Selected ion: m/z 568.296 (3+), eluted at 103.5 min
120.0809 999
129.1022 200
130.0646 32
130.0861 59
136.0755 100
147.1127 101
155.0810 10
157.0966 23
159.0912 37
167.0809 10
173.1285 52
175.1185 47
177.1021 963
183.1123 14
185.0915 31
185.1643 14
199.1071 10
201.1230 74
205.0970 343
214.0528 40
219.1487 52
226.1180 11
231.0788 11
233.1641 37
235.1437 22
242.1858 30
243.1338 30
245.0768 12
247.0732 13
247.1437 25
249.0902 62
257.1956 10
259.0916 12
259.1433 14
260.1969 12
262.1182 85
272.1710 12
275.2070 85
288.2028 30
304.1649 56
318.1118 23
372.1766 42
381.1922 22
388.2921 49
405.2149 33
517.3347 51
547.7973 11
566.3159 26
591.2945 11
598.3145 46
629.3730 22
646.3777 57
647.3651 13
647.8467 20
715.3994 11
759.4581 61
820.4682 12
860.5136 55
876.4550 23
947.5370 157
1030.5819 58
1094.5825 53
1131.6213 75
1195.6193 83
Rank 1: GFGFVTM[+15.9949]STLEELKK [0.99]
Calculated monoisotopic mass: 1701.8648 Da
Intensity explained: 87%
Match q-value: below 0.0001
Neutral mass: 1701.866 Da
Residues the ladder does not order: G1-F2
Labelled peaks: {"y1": 147.1127, "y2": 275.2070, "y3": 388.2921, "y4": 517.3347, "y5": 646.3777, "y6": 759.4581, "y7": 860.5136, "y8": 947.5370, "y9": 1094.5825, "y9^2+": 547.7973, "y10": 1195.6193, "y10^2+": 598.3145, "y11^2+": 647.8467, "b2": 205.0970, "b3": 262.1182, "y1-H2O": 129.1022, "y1-NH3": 130.0861, "y2-H2O": 257.1956, "y9-CH4SO": 1030.5819, "y10-CH4SO": 1131.6213, "y10-CH4SO^2+": 566.3159, "b6-H2O": 591.2945, "a2": 177.1021, "int. VT-CO": 173.1285, "int. VT-H2O": 183.1123, "int. VT": 201.1230, "int. FV-CO": 219.1487, "int. TM[+15.9949]-H2O": 231.0788, "int. LK": 242.1858, "int. LE": 243.1338, "int. FV": 247.1437, "int. TM[+15.9949]": 249.0902, "int. EE": 259.0916, "int. GFV": 304.1649, "int. LEE": 372.1766, "int. GFVT": 405.2149, "Imm-F": 120.0809}

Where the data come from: Organism(s): Glycine max. Protease used: trypsin. Instrument | Q Exactive HF.